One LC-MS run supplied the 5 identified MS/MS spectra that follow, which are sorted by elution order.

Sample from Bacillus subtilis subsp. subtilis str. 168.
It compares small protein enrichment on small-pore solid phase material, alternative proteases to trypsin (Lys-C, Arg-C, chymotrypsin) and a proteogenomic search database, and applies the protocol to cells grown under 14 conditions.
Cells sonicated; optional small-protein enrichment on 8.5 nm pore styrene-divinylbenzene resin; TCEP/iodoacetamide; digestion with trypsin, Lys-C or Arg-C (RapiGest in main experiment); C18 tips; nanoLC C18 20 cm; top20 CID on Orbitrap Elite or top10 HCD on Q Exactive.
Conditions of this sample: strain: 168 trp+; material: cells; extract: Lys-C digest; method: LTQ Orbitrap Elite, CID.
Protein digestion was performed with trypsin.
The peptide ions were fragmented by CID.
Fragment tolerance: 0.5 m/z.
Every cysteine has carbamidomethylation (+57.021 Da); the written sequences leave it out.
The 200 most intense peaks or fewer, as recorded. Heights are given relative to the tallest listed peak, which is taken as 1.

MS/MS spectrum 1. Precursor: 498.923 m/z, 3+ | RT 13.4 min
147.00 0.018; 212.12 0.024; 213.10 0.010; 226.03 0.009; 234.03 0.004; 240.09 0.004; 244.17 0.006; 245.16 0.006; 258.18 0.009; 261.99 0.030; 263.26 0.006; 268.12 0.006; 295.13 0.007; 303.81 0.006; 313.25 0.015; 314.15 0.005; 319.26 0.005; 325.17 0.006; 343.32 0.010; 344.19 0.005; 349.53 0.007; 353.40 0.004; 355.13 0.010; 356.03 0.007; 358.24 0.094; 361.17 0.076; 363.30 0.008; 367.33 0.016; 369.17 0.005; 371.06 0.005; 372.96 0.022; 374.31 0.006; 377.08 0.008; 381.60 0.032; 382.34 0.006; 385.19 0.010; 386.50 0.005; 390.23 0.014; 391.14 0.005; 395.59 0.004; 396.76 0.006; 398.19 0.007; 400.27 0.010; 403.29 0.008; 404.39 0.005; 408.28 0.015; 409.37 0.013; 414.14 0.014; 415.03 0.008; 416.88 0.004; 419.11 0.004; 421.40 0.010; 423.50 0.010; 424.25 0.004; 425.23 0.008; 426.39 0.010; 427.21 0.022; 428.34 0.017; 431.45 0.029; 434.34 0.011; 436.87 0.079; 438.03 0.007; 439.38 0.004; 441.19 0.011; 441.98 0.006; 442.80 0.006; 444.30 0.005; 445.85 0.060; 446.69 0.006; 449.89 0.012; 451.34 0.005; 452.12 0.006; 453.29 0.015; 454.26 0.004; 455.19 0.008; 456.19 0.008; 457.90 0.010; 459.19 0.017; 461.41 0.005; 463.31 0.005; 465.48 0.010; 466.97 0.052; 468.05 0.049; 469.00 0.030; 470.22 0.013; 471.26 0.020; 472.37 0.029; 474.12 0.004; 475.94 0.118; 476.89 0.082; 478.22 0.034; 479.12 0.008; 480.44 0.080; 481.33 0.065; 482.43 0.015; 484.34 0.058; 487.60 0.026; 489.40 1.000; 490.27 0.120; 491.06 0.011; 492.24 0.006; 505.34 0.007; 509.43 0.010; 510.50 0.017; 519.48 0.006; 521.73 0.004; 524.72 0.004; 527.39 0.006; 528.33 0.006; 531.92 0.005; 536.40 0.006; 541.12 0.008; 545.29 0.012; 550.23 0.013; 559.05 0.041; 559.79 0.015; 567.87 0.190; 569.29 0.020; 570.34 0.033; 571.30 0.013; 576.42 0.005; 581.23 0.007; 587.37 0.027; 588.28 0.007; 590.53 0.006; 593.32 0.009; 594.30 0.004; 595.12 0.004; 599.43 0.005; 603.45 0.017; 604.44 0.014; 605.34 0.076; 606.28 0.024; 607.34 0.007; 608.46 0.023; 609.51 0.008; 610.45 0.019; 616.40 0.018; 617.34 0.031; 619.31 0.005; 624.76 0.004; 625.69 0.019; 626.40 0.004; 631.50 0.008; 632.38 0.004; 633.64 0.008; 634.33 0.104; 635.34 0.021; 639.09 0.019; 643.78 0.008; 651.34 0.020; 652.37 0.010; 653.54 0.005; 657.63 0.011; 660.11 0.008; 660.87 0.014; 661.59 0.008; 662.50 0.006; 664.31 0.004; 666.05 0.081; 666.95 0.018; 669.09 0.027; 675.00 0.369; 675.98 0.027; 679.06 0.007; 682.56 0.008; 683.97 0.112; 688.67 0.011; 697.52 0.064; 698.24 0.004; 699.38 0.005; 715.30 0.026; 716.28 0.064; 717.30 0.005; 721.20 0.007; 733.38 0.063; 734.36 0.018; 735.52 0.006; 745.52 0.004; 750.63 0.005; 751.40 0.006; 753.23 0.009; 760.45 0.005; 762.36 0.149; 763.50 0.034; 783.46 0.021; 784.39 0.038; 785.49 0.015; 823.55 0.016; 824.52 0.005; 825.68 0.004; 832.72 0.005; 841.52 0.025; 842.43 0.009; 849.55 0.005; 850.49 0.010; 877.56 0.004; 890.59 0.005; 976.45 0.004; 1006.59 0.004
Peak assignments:
ion	m/z
y2+	261.99
y3+	361.17
y4+	475.94
y5+	605.34
y6+	733.38
y7++	431.45
y11++	669.09
y12++	697.52
b6+	634.33
b7+	762.36
b7++	381.60
b8++	445.85
b10++	567.87
b12++	675.00
y6-H2O++	358.24
b12-H2O++	666.05
y5+ iso1	606.28
b6+ iso1	635.34
y6+ iso1	734.36
b7+ iso1	763.50
Shortlist: {"TGVRGYKQEDVDK": "secure"}
Modifications: none; Calculated mass: 1493.7474 Da; Cleavages seen: 9 of 12; Protein's organism: Bacillus subtilis

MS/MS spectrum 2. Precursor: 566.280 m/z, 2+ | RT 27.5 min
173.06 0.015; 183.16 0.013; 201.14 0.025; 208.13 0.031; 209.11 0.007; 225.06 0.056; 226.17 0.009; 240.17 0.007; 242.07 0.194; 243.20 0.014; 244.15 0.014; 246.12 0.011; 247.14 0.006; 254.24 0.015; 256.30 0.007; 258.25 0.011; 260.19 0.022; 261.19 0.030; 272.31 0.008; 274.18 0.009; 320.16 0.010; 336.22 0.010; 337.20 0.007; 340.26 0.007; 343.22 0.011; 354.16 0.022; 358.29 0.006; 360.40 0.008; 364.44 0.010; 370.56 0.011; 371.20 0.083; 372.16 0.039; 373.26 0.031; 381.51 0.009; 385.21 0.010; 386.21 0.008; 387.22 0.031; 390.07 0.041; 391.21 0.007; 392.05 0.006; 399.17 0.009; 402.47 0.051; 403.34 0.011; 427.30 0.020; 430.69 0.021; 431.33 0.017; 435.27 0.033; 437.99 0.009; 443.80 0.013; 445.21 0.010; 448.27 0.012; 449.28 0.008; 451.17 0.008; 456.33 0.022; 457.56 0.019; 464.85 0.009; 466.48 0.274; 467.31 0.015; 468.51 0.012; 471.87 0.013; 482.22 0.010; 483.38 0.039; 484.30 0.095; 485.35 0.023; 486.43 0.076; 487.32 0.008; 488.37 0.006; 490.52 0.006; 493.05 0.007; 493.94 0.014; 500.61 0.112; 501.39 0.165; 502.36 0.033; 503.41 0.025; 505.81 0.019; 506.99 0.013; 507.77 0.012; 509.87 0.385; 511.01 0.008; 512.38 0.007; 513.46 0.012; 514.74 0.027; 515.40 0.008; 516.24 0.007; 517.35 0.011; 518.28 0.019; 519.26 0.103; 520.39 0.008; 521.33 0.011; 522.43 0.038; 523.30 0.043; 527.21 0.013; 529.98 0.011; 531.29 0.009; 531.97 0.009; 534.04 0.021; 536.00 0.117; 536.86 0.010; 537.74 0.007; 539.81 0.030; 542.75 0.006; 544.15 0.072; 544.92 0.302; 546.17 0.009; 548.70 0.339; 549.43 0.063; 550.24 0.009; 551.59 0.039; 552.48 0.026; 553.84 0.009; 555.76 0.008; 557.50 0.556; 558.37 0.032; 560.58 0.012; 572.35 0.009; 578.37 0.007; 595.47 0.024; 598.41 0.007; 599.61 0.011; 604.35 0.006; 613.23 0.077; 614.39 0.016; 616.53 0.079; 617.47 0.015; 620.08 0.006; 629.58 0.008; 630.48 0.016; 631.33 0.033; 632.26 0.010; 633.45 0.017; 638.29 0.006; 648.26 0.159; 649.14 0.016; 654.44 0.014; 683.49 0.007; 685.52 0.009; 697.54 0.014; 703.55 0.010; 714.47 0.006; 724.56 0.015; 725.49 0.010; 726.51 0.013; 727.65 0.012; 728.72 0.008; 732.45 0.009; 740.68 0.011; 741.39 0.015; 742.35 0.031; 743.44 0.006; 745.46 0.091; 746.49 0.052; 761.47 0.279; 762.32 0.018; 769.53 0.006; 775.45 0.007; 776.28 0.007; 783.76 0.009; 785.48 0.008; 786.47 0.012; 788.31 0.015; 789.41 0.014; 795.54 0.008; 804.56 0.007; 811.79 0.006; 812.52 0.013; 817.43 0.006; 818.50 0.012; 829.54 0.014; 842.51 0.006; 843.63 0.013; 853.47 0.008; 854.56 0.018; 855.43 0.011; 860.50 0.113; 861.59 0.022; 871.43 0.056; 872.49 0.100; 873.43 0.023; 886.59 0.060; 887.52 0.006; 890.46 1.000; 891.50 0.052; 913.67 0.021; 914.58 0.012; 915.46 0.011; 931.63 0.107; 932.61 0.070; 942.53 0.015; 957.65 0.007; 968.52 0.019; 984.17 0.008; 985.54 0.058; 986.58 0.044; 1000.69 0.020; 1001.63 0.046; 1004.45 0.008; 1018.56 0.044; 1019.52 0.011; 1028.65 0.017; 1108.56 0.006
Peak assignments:
ion	m/z
y2+	261.19
y3+	390.07
y4+	519.26
y4++	260.19
y5+	648.26
y6+	761.47
y7+	890.46
y8+	1018.56
y8++	509.87
b2+	242.07
b3+	371.20
b4+	484.30
b6+	742.35
b7+	871.43
b8+	985.54
y5-NH3+	631.33
y7-H2O+	872.49
b2-NH3+	225.06
b3-NH3+	354.16
a4+	456.33
p-H2O++	557.50
y3+ iso1	391.21
b4+ iso1	485.35
y4+ iso1	520.39
y5-NH3+ iso1	632.26
y5+ iso1	649.14
b6+ iso1	743.44
y6+ iso1	762.32
y7+ iso1	891.50
b8+ iso1	986.58
y8+ iso1	1019.52
Shortlist: {"LQELEEENK": "secure"}
Modifications: none; Calculated mass: 1130.5455 Da; Cleavages seen: 8 of 8; Protein's organism: Bacillus subtilis

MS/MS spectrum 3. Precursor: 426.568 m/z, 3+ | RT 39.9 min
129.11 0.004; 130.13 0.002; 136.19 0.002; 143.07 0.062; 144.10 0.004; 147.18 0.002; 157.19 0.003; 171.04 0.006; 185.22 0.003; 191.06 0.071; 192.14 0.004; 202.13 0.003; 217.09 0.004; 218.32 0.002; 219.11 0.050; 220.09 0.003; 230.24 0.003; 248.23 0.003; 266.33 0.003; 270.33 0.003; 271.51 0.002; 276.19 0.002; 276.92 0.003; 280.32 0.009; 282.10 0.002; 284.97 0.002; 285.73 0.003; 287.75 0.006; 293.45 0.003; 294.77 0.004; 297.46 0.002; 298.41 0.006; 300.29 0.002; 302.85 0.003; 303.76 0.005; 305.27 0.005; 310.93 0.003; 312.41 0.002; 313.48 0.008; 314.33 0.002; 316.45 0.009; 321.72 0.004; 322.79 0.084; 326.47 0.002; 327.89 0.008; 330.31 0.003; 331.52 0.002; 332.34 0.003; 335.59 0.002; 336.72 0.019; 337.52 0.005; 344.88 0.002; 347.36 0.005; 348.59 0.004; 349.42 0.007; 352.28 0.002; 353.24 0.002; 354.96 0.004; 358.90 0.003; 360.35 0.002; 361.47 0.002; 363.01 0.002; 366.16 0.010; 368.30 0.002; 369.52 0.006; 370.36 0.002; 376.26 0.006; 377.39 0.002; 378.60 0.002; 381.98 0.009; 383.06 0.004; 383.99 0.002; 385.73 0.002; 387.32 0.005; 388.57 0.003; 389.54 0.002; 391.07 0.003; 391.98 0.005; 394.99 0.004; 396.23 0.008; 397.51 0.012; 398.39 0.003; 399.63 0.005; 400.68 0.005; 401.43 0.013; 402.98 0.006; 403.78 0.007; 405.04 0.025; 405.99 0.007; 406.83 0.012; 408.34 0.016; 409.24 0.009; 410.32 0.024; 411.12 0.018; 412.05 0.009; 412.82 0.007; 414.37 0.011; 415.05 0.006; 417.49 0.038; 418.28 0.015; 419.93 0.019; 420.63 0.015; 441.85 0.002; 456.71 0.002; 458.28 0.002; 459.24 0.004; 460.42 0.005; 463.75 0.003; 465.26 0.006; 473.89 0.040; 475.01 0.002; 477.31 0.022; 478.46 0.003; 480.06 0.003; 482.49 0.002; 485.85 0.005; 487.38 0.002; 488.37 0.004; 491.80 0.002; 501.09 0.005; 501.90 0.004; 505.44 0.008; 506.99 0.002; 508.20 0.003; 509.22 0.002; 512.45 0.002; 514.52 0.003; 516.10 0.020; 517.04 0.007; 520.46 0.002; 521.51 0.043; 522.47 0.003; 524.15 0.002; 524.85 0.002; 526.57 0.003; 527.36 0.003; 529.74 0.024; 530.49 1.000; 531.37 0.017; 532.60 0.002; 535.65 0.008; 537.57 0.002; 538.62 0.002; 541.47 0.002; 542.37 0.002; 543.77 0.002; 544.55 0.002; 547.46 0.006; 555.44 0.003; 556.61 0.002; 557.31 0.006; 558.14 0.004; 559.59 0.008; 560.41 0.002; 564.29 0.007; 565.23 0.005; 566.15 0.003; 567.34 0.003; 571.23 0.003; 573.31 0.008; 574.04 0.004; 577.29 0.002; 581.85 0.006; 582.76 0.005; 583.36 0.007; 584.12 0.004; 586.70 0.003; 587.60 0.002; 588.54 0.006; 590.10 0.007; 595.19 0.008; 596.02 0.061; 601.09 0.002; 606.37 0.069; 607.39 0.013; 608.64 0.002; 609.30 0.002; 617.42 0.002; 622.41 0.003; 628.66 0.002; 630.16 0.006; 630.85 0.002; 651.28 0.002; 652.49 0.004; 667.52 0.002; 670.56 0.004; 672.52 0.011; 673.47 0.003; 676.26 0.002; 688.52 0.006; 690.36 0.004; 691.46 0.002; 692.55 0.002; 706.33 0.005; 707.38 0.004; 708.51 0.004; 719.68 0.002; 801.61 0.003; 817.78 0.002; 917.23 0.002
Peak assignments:
ion	m/z
y4+	477.31
y5+	606.37
y8++	473.89
y9++	530.49
y10++	596.02
b2+	219.11
b9++	516.10
y9-H2O++	521.51
a2+	191.06
y4+ iso1	478.46
y5+ iso1	607.39
Shortlist: {"SMLRAIEQTTK": "secure"}
Modifications: none; Calculated mass: 1276.6809 Da; Cleavages seen: 6 of 10; Protein's organism: Bacillus subtilis

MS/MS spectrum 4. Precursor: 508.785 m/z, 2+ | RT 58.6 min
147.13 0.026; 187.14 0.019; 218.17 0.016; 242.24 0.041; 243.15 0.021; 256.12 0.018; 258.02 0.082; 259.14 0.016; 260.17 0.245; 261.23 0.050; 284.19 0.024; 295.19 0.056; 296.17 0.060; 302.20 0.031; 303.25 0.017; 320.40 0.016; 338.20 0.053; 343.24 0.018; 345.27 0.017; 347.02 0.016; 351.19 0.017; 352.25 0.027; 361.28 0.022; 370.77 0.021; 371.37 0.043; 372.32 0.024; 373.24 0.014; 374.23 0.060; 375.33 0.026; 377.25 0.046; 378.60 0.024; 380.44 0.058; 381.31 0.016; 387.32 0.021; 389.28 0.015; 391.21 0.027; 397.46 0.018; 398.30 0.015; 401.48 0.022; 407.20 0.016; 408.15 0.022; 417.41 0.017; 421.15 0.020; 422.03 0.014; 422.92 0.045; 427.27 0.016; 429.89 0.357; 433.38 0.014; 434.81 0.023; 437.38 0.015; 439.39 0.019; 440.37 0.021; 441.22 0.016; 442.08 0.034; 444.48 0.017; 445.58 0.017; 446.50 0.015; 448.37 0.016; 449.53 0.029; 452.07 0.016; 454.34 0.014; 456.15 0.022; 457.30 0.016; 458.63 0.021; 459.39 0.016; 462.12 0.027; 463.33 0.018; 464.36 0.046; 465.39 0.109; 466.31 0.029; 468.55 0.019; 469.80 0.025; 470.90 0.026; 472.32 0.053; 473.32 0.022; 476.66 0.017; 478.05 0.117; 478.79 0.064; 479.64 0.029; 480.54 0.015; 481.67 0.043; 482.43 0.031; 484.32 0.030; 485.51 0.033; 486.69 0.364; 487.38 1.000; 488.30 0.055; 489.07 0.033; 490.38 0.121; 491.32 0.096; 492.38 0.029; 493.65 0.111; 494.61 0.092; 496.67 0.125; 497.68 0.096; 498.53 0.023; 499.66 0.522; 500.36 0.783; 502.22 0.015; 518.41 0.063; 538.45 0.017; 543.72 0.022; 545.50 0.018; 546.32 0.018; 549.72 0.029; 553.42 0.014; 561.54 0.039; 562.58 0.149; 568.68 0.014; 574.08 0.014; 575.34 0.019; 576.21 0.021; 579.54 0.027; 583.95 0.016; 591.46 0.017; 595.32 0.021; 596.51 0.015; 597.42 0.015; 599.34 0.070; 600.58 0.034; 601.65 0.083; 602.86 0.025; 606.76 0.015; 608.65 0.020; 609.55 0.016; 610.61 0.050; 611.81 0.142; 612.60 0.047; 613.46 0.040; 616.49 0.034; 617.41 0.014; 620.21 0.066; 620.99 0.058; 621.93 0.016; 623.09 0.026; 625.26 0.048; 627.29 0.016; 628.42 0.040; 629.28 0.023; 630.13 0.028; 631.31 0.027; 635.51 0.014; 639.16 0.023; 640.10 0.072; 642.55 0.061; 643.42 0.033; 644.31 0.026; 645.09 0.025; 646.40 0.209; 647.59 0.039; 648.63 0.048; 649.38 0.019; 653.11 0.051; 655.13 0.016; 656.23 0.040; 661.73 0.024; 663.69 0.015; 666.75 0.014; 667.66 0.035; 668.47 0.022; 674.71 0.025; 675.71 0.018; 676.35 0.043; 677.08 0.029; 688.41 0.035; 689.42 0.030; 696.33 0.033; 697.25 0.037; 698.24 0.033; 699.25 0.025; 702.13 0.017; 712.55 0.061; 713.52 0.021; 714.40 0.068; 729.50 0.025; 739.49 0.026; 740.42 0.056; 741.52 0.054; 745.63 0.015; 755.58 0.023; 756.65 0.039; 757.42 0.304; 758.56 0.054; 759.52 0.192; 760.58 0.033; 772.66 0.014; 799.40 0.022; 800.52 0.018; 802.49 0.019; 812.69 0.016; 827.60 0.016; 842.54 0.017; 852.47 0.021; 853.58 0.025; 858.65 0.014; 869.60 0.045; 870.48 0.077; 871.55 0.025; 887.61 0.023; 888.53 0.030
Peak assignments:
ion	m/z
y1+	147.13
y2+	260.17
y5+	646.40
y6+	759.52
b2+	258.02
b6+	757.42
b7-H2O+	852.47
p-H2O++	499.66
y5+ iso1	647.59
b6+ iso1	758.56
y6+ iso1	760.58
Shortlist: {"EQLEKELK": "probable"}
Modifications: none; Calculated mass: 1015.5550 Da; Cleavages seen: 4 of 7; Protein's organism: Bacillus subtilis

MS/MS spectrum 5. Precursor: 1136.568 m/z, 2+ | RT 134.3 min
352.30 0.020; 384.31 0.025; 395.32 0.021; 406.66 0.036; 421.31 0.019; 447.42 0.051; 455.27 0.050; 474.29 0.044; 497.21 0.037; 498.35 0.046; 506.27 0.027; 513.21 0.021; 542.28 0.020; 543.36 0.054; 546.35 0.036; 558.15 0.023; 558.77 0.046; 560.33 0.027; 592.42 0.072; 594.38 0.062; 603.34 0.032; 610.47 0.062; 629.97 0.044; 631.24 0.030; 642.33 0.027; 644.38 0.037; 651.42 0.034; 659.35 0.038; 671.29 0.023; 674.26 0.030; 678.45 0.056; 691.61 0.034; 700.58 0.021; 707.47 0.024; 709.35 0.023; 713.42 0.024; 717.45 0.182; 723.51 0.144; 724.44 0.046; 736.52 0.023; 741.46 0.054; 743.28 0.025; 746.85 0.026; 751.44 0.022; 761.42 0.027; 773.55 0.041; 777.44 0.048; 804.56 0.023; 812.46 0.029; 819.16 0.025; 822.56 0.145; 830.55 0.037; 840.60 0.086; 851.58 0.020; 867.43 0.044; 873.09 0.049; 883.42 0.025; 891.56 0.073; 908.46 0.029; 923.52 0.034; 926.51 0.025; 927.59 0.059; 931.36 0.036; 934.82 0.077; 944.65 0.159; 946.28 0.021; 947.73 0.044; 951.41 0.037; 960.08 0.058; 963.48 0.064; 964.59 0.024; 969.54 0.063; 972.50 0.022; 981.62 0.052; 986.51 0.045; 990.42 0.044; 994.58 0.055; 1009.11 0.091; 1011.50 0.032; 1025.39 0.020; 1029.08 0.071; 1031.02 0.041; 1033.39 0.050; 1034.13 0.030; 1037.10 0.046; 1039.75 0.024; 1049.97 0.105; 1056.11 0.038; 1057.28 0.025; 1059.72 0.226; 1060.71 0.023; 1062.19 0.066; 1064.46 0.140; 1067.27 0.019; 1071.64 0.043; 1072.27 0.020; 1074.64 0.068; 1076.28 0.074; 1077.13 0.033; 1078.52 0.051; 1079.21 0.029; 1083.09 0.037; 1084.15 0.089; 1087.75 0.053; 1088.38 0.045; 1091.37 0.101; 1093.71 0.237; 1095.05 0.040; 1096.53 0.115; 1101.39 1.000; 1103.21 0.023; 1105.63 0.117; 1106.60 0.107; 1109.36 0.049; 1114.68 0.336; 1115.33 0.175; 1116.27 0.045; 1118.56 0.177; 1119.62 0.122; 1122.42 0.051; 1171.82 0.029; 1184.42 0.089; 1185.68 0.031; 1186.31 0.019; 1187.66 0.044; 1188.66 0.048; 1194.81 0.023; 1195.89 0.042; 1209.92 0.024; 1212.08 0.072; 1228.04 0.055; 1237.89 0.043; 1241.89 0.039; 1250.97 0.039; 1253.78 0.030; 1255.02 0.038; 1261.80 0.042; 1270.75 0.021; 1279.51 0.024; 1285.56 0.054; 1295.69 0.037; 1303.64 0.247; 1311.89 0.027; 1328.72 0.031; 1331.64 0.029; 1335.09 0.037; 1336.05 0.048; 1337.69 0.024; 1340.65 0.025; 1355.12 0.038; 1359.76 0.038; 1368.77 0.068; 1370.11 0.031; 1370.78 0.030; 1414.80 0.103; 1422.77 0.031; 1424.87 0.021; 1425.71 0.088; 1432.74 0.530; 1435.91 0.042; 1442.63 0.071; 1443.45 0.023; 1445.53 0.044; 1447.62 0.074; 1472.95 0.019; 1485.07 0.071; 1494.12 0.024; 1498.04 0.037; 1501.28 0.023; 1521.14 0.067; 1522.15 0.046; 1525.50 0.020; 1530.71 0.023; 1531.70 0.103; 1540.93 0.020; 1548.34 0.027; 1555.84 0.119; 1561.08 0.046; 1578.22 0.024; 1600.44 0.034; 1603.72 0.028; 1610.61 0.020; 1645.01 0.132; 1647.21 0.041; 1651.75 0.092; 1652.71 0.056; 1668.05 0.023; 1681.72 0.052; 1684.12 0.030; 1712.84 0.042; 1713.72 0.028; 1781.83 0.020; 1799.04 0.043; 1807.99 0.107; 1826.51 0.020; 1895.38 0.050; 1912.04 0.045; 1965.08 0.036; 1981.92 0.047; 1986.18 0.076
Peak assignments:
ion	m/z
y4+	474.29
y5+	603.34
y6+	717.45
y7+	830.55
y8+	944.65
y9+	1059.72
y10+	1188.66
y11+	1303.64
y12+	1432.74
y13+	1531.70
y14+	1645.01
y15+	1807.99
b3+	352.30
b6+	741.46
b7+	840.60
b8+	969.54
b11+	1328.72
b12+	1442.63
b13+	1555.84
b16+	1912.04
y18-H2O++	1084.15
b5-H2O+	610.47
b6-H2O+	723.51
b7-H2O+	822.56
b12-NH3+	1425.71
b14-H2O+	1651.75
b15-NH3+	1781.83
y12-H2O+ or a12+	1414.80
b6-H2O+ iso1	724.44
y9+ iso1	1060.71
b12+ iso1	1443.45
Shortlist: {"SYTIYLVEDEDNLNELLTK": "secure"}
Modifications: none; Calculated mass: 2271.1158 Da; Cleavages seen: 14 of 18; Protein's organism: Bacillus subtilis